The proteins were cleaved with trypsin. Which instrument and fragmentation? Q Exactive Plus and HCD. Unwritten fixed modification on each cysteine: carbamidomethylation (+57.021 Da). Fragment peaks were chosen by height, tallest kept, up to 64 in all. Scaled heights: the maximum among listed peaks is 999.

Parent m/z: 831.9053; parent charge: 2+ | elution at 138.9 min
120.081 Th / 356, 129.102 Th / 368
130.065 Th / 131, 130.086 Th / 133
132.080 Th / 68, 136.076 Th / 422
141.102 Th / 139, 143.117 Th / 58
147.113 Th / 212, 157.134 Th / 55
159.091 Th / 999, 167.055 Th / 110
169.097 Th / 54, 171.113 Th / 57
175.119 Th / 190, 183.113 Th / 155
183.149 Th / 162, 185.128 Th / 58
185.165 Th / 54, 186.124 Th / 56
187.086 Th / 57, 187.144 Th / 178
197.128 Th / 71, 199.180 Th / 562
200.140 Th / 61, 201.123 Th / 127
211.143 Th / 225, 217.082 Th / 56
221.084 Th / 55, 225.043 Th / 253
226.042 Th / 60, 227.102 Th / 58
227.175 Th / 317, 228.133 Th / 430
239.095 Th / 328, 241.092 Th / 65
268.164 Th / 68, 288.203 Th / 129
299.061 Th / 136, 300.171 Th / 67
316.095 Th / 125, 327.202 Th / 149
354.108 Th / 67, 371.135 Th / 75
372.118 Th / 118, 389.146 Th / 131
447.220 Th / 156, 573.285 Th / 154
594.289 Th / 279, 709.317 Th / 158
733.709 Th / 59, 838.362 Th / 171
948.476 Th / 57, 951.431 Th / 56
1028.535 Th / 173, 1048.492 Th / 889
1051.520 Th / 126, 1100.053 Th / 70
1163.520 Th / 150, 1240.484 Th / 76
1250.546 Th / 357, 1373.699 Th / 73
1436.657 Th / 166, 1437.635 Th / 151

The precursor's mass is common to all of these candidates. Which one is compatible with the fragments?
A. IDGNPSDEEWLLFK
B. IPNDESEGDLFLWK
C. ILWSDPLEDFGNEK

(C)
Matched b and y ion counts: 1 for A, 2 for B and 10 for C.

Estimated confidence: 0.99
Peak annotations: Imm-W (159.09) | y9 (1048.49) | a2 (199.18) | y1-H2O (129.10) | y11 (1250.55) | Imm-F (120.08) | b2 (227.18) | y5 (594.29) | PL internal (211.14) | y1 (147.11) | y7 (838.36) | PL-CO internal (183.15) | y6 (709.32) | y4 (447.22) | y10 (1163.52) | y1-NH3 (130.09) | WSD internal (389.15) | b9-H2O (1051.52) | WSD-H2O internal (371.14) | LW internal (300.17) | y8 (951.43)